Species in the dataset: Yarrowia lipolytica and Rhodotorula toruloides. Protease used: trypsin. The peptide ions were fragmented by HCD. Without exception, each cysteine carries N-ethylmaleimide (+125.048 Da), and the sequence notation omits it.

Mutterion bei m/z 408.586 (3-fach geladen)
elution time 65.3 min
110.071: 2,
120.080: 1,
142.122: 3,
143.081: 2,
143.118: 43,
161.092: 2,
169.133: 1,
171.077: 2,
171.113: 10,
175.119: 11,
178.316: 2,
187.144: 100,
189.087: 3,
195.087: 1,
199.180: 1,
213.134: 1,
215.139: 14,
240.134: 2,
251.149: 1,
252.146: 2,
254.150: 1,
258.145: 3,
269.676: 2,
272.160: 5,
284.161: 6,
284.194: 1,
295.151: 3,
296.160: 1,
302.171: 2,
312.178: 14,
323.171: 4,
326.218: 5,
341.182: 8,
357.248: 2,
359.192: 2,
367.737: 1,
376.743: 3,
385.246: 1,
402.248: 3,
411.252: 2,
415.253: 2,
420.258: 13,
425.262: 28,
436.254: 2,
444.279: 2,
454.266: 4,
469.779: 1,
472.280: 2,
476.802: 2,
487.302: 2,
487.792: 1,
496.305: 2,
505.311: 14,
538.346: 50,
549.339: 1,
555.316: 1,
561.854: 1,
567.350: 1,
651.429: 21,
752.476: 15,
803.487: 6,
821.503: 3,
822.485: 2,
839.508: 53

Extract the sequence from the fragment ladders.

In neutral form, the 3+ precursor at m/z 408.586 has a mass of 1222.736 Da.

Start at 19.018 (water plus a proton) and follow the y series from the C-terminus:
y1 175.119: +156.101 = R
y2 312.178: +137.059 = H
y3 425.262: +113.084 = L/I
y4 538.346: +113.084 = L/I
y5 651.429: +113.083 = L/I
y6 752.476: +101.047 = T
y7 839.508: +87.032 = S
Beyond the last y ion, up to the whole peptide (MH+): 384.24 = an unassigned stretch

b series, N-terminal residue first, counted from a proton (1.007):
b2 215.139: +214.132 = a gap that may be L/I + T (this step gives no order)
b3 272.160: +57.021 = G
b4 385.246: +113.086 = L/I
b5 472.280: +87.034 = S

So far the sequence reads [gap 214.132]GLSTLLLHR, with masses in place of the unread parts. I and L are not distinguished.

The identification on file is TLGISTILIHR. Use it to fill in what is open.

214.132 Da is TL, whose residues add up to 214.132.
Peptide mass: 1222.740 Da (calculated).

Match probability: 0.99
Peak annotations: y(1) = 175.12, y(2) = 312.18, y(3) = 425.26, y(3)++ = 213.13, y(4) = 538.35, y(4)++ = 269.68, y(5) = 651.43, y(5)++ = 326.22, y(6) = 752.48, y(6)++ = 376.74, y(7) = 839.51, y(7)++ = 420.26, y(8)++ = 476.80, y(9)++ = 505.31, y(10)++ = 561.85, b(2) = 215.14, b(3) = 272.16, b(4) = 385.25, b(5) = 472.28, y(2)-NH3 = 295.15, y(6)-H2O++ = 367.74, y(7)-H2O = 821.50, y(7)-NH3 = 822.49, y(7)-H2O++ = 411.25, y(9)-H2O++ = 496.31, b(3)-H2O = 254.15, b(5)-H2O = 454.27, b(6)-H2O = 555.32, a(2) = 187.14, a(4) = 357.25, a(5) = 444.28, int. LG-CO = 143.12, int. ST-CO = 161.09, int. ST-H2O = 171.08, int. LG = 171.11, int. ST = 189.09, int. GIS-H2O = 240.13, int. IH = 251.15, int. GIS = 258.15, int. IST-H2O = 284.16, int. LGI = 284.19, int. IST = 302.17, int. GIST = 359.19, int. ISTI = 415.25, imm H = 110.07